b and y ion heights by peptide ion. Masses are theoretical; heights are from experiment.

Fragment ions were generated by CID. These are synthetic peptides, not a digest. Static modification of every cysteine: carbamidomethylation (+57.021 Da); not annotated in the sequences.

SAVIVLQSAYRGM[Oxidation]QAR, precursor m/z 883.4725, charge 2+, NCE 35
<peaks>
'1607.869' '1' = y14
'1591.826' '66' = b15
'1520.789' '8' = b14
'1508.800' '2' = y13
'1395.716' '4' = y12
'1392.730' '14' = b13
'1296.648' '5' = y11
'1245.695' '24' = b12
'1188.674' '100' = b11
'1183.564' '5' = y10
'1055.505' '12' = y9
'1032.572' '10' = b10
'968.473' '20' = y8
'897.436' '2' = y7
'869.509' '13' = b9
'804.438' '17' = y14^2
'798.472' '30' = b8
'796.417' '27' = b15^2
'760.898' '24' = b14^2
'754.904' '26' = y13^2
'734.373' '13' = y6
'711.440' '27' = b7
'698.362' '3' = y12^2
'648.828' '7' = y11^2
'623.351' '5' = b12^2
'592.285' '6' = y10^2
'583.381' '37' = b6
'578.271' '39' = y5
'528.256' '10' = y9^2
'521.250' '7' = y4
'484.740' '13' = y8^2
'470.297' '64' = b5
'374.215' '13' = y3
'371.229' '35' = b4
'258.145' '9' = b3
</peaks>

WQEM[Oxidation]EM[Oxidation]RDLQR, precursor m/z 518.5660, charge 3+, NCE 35
<peaks>
'1138.429' '1' = b8
'963.468' '1' = y7
'867.301' '1' = b6
'834.425' '1' = y6
'720.266' '3' = b5
'690.290' '1' = b10^2
'687.390' '1' = y5
'684.306' '33' = y10^2
'626.260' '1' = b9^2
'620.276' '100' = y9^2
'591.223' '1' = b4
'569.718' '2' = b8^2
'555.755' '14' = y8^2
'531.289' '2' = y4
'512.205' '6' = b7^2
'482.237' '5' = y7^2
'444.188' '3' = b3
'417.716' '19' = y6^2
'416.262' '8' = y3
'344.198' '2' = y5^2
'315.145' '9' = b2
'303.178' '3' = y2
'175.119' '2' = y1
</peaks>

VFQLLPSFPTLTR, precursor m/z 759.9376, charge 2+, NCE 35
<peaks>
'1344.756' '1' = b12
'1272.731' '1' = y11
'1243.708' '1' = b11
'1144.672' '3' = y10
'1130.625' '1' = b10
'1031.588' '8' = y9
'1029.577' '1' = b9
'932.524' '3' = b8
'918.504' '100' = y8
'821.452' '1' = y7
'785.456' '1' = b7
'734.420' '1' = y6
'710.403' '1' = y12^2
'698.424' '1' = b6
'636.869' '3' = y11^2
'601.371' '46' = b5
'587.351' '4' = y5
'572.840' '1' = y10^2
'516.298' '1' = y9^2
'490.298' '1' = y4
'488.287' '8' = b4
'389.251' '1' = y3
'375.203' '5' = b3
'276.167' '1' = y2
'247.144' '1' = b2
</peaks>

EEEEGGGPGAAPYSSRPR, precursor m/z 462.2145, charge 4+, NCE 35
<peaks>
'1158.601' '1' = y11
'984.391' '1' = b11
'913.353' '3' = b10
'842.316' '5' = b9
'836.366' '1' = b17^2
'794.379' '1' = y16^2
'787.840' '1' = b16^2
'785.295' '1' = b8
'765.400' '1' = y6
'688.242' '15' = b7
'665.337' '1' = y14^2
'636.826' '3' = y13^2
'631.221' '4' = b6
'608.315' '2' = y12^2
'602.337' '1' = y5
'579.804' '7' = y11^2
'574.199' '1' = b5
'531.278' '13' = y10^2
'529.922' '6' = y16^3
'517.178' '3' = b4
'515.305' '4' = y4
'502.767' '15' = y9^2
'486.908' '10' = y15^3
'467.249' '10' = y8^2
'443.893' '100' = y14^3
'431.730' '85' = y7^2
'428.273' '1' = y3
'424.886' '25' = y13^3
'405.879' '17' = y12^3
'388.135' '5' = b3
'386.872' '85' = y11^3
'383.204' '6' = y6^2
'354.521' '3' = y10^3
'335.514' '2' = y9^3
'311.835' '6' = y8^3
'288.156' '6' = y7^3
'272.172' '1' = y2
'259.092' '5' = b2
'258.156' '2' = y4^2
'201.450' '1' = y5^3
'175.119' '3' = y1
'172.440' '1' = y4^3
'143.429' '1' = y3^3
</peaks>

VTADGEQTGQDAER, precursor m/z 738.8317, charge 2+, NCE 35
<peaks>
'1377.588' '1' = y13
'1302.544' '9' = b13
'1276.540' '20' = y12
'1205.503' '29' = y11
'1173.502' '6' = b12
'1102.465' '13' = b11
'1090.476' '50' = y10
'1033.454' '16' = y9
'987.438' '13' = b10
'904.412' '66' = y8
'859.379' '5' = b9
'802.358' '16' = b8
'776.353' '97' = y7
'701.310' '22' = b7
'689.297' '26' = y13^2
'675.306' '100' = y6
'638.774' '71' = y12^2
'618.284' '17' = y5
'603.255' '10' = y11^2
'573.251' '14' = b6
'545.742' '5' = y10^2
'517.231' '1' = y9^2
'490.226' '38' = y4
'452.710' '2' = y8^2
'444.209' '3' = b5
'387.187' '16' = b4
'375.199' '18' = y3
'304.162' '10' = y2
'272.160' '1' = b3
</peaks>

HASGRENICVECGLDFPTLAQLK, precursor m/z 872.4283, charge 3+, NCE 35
<peaks>
'1942.853' '1' = b17
'1863.934' '1' = y16
'1845.801' '1' = b16
'1750.850' '2' = y15
'1698.732' '2' = b15
'1590.820' '2' = y14
'1583.705' '1' = b14
'1491.751' '10' = y13
'1470.621' '1' = b13
'1413.600' '1' = b12
'1362.709' '14' = y12
'1253.569' '13' = b11
'1239.609' '22' = y22^2
'1235.086' '15' = b22^2
'1204.091' '35' = y21^2
'1202.678' '25' = y11
'1178.544' '20' = b21^2
'1160.575' '8' = y20^2
'1145.656' '13' = y10
'1124.527' '13' = b10
'1114.515' '20' = b20^2
'1078.996' '16' = b19^2
'1032.572' '52' = y9
'1025.458' '4' = b9
'1022.454' '6' = b18^2
'989.492' '1' = y17^2
'971.930' '4' = b17^2
'932.471' '1' = y16^2
'923.404' '92' = b16^2
'917.545' '53' = y8
'865.427' '6' = b8
'849.870' '100' = b15^2
'792.356' '62' = b14^2
'770.477' '74' = y7
'752.343' '6' = b7
'746.379' '2' = y13^2
'735.814' '15' = b13^2
'707.304' '27' = b12^2
'681.858' '6' = y12^2
'673.424' '7' = y6
'638.300' '2' = b6
'627.288' '20' = b11^2
'601.843' '1' = y11^2
'573.332' '2' = y10^2
'572.377' '4' = y5
'562.767' '18' = b10^2
'513.233' '13' = b9^2
'509.258' '1' = b5
'459.293' '10' = y4
'459.276' '10' = y8^2
'433.217' '4' = b8^2
'388.255' '4' = y3
'385.742' '1' = y7^2
'376.675' '2' = b7^2
'353.157' '1' = b4
'296.135' '1' = b3
'260.197' '2' = y2
'255.133' '1' = b5^2
</peaks>

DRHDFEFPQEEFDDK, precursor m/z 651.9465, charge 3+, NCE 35
<peaks>
'1301.555' '1' = b10
'1283.543' '2' = y10
'1154.500' '7' = y9
'1044.453' '1' = b8
'1007.432' '73' = y8
'947.401' '80' = b7
'919.903' '4' = y14^2
'910.379' '12' = y7
'904.363' '15' = b14^2
'846.850' '28' = b13^2
'841.852' '7' = y13^2
'800.332' '44' = b6
'782.320' '22' = y6
'773.323' '12' = y12^2
'715.809' '12' = y11^2
'715.802' '12' = b11^2
'671.290' '10' = b5
'586.760' '22' = b9^2
'577.754' '52' = y9^2
'524.235' '26' = y4
'524.221' '26' = b4
'522.730' '18' = b8^2
'504.219' '100' = y8^2
'474.204' '70' = b7^2
'409.194' '6' = b3
'400.670' '37' = b6^2
'391.664' '2' = y6^2
'377.167' '6' = y3
'336.148' '8' = b5^2
'327.142' '2' = y5^2
'272.135' '3' = b2
'262.140' '15' = y2
'205.101' '2' = b3^2
'189.087' '1' = y3^2
</peaks>

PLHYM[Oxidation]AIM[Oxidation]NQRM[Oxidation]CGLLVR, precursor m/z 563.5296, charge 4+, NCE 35
<peaks>
'1038.996' '1' = b17^2
'1020.984' '1' = y16^2
'1020.544' '1' = y8
'989.462' '3' = b16^2
'989.458' '3' = b8
'952.454' '1' = y15^2
'932.920' '3' = b15^2
'876.378' '9' = b14^2
'870.922' '1' = y14^2
'864.443' '1' = y7
'847.867' '1' = b13^2
'842.423' '9' = b7
'797.405' '9' = y13^2
'767.852' '6' = b12^2
'761.886' '6' = y12^2
'729.339' '30' = b6
'718.686' '8' = y17^3
'717.408' '5' = y6
'705.344' '100' = y11^2
'693.000' '5' = b17^3
'680.991' '22' = y16^3
'635.305' '13' = y15^3
'631.826' '34' = y10^2
'622.282' '4' = b15^3
'616.284' '7' = b10^2
'584.588' '5' = b14^3
'580.951' '3' = y14^3
'574.805' '7' = y9^2
'565.581' '1' = b13^3
'557.377' '30' = y5
'552.254' '30' = b9^2
'531.939' '81' = y13^3
'512.237' '12' = b12^3
'511.266' '19' = b4
'510.776' '19' = y8^2
'508.260' '9' = y12^3
'500.355' '7' = y4
'495.233' '10' = b8^2
'470.565' '7' = y11^3
'463.225' '9' = b11^3
'421.715' '13' = b7^2
'387.271' '13' = y3
'383.539' '1' = y9^3
'365.173' '17' = b6^2
'359.207' '2' = y6^2
'348.203' '3' = b3
'329.655' '14' = b5^2
'279.192' '1' = y5^2
'274.187' '3' = y2
'256.137' '1' = b4^2
'211.144' '1' = b2
'194.139' '1' = y3^2
'175.119' '2' = y1
</peaks>

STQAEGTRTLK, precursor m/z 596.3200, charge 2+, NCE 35
<peaks>
'1104.601' '1' = y10
'1045.527' '38' = b10
'1003.553' '8' = y9
'932.443' '13' = b9
'875.495' '44' = y8
'831.396' '10' = b8
'804.457' '38' = y7
'675.415' '100' = y6
'675.294' '100' = b7
'618.393' '8' = y5
'574.247' '28' = b6
'552.804' '36' = y10^2
'523.267' '7' = b10^2
'517.346' '17' = y4
'517.225' '17' = b5
'502.280' '36' = y9^2
'466.725' '6' = b9^2
'438.251' '3' = y8^2
'416.201' '3' = b8^2
'402.732' '2' = y7^2
'388.183' '13' = b4
'361.245' '5' = y3
'338.211' '1' = y6^2
'317.146' '8' = b3
'260.197' '5' = y2
'189.087' '2' = b2
</peaks>

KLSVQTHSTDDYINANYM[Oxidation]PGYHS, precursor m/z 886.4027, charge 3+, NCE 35
<peaks>
'1950.919' '1' = b17
'1863.749' '1' = y16
'1787.856' '1' = b16
'1675.669' '1' = y14
'1673.813' '1' = b15
'1602.776' '1' = b14
'1560.642' '2' = y13
'1488.733' '6' = b13
'1445.615' '3' = y12
'1375.649' '8' = b12
'1282.552' '8' = y11
'1276.579' '1' = b22^2
'1265.053' '8' = y22^2
'1212.585' '8' = b11
'1208.511' '14' = y21^2
'1208.050' '12' = b21^2
'1169.468' '47' = y10
'1164.995' '3' = y20^2
'1126.518' '6' = b20^2
'1115.461' '2' = y19^2
'1098.007' '7' = b19^2
'1097.559' '7' = b10
'1055.425' '25' = y9
'1051.431' '6' = y18^2
'1049.481' '100' = b18^2
'1000.908' '4' = y17^2
'984.388' '29' = y8
'982.532' '2' = b9
'975.963' '40' = b17^2
'932.378' '3' = y16^2
'894.432' '7' = b16^2
'870.345' '24' = y7
'838.338' '10' = y14^2
'837.410' '55' = b15^2
'801.892' '49' = b14^2
'794.452' '17' = b7
'780.825' '9' = y13^2
'744.870' '76' = b13^2
'723.311' '9' = y12^2
'707.282' '30' = y6
'688.328' '37' = b12^2
'657.393' '6' = b6
'641.780' '4' = y11^2
'606.796' '11' = b11^2
'585.238' '3' = y10^2
'560.246' '60' = y5
'556.345' '7' = b5
'549.283' '6' = b10^2
'528.216' '2' = y9^2
'492.698' '3' = y8^2
'463.194' '3' = y4
'441.246' '2' = b8^2
'428.287' '3' = b4
'406.172' '2' = y3
'354.145' '1' = y6^2
'329.218' '1' = b3
'329.200' '1' = b6^2
</peaks>

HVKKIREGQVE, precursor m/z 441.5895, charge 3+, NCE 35
<peaks>
'958.532' '1' = y8
'948.574' '1' = b8
'830.437' '1' = y7
'717.353' '1' = y6
'593.351' '7' = y10^2
'588.354' '100' = b10^2
'561.251' '1' = y5
'543.817' '4' = y9^2
'538.820' '40' = b9^2
'493.325' '1' = b4
'479.769' '1' = y8^2
'474.791' '1' = b8^2
'446.280' '1' = b7^2
'432.209' '4' = y4
'381.758' '4' = b6^2
'375.187' '1' = y3
'365.230' '1' = b3
'303.708' '1' = b5^2
'247.166' '5' = b4^2
'247.129' '5' = y2
'237.135' '5' = b2
'183.118' '1' = b3^2
'148.060' '12' = y1
</peaks>

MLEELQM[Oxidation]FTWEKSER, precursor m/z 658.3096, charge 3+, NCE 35
<peaks>
'1454.633' '1' = b11
'1325.590' '1' = b10
'1229.562' '1' = y9
'1139.511' '1' = b9
'1082.526' '1' = y8
'1038.464' '1' = b8
'935.458' '1' = y7
'921.441' '22' = y14^2
'899.905' '1' = b14^2
'891.395' '1' = b7
'864.898' '100' = y13^2
'835.384' '1' = b13^2
'834.410' '3' = y6
'800.377' '23' = y12^2
'744.360' '1' = b6
'735.856' '13' = y11^2
'679.314' '12' = y10^2
'648.331' '3' = y5
'616.301' '11' = b5
'615.285' '12' = y9^2
'541.767' '5' = y8^2
'519.289' '3' = y4
'503.217' '3' = b4
'468.233' '3' = y7^2
'417.709' '5' = y6^2
'391.194' '3' = y3
'374.174' '3' = b3
'324.669' '1' = y5^2
'304.162' '1' = y2
'260.148' '1' = y4^2
'245.132' '5' = b2
'196.100' '1' = y3^2
</peaks>